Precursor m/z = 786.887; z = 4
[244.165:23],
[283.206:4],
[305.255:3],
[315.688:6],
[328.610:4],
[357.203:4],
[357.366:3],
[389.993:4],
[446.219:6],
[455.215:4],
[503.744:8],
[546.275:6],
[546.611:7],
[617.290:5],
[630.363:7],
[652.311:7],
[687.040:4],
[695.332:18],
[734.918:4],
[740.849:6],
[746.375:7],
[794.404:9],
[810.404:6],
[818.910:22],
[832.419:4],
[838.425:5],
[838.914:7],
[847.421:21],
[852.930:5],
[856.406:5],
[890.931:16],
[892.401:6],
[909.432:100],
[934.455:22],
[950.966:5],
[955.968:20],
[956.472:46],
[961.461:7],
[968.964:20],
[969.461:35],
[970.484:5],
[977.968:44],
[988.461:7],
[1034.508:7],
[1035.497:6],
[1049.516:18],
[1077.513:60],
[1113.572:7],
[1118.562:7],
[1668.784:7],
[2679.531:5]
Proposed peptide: RYMMIVDPAISSSGPAGSYRPYDEGLRR, probability 90%
PTMs: none
Monoisotopic mass: 3143.5281 Da
Backbone bonds with an ion: 13 of 27
Order not shown by the fragments: R1-I5, P15-A16, G17-P21, Y22-D23, E24-R28
Fragment assignments:
- 630.363: y5
- 315.688: y5(2+)
- 818.910: y14(2+)
- 546.275: y14(3+)
- 847.421: y15(2+) +G
- 890.931: y16(2+) +S
- 934.455: y17(2+) +S
- 977.968: y18(2+) +S
- 652.311: y18(3+)
- 1034.508: y19(2+) +I
- 1118.562: y21(2+) +PA
- 695.332: b5
- 794.404: b6 +V
- 909.432: b7 +D
- 455.215: b7(2+)
- 503.744: b8(2+) +P
- 1077.513: b9 +A
- 838.914: b16(2+)
- 746.375: b21(3+)
- 810.404: y14-17(2+)
- 838.425: y15-18(2+)
- 968.964: y18-18(2+)
- 969.461: y18-17(2+)
- 892.401: b7-17
- 446.219: b7-18(2+)
- 988.461: b8-18
- 1049.516: a9
- 546.611: y14(3+) M+1

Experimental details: Species: Homo sapiens. Sample details: material: urine; method: MStern blot, Q Exactive, 75 min gradient, DDA. The digest was prepared with trypsin. Dissociation method: HCD.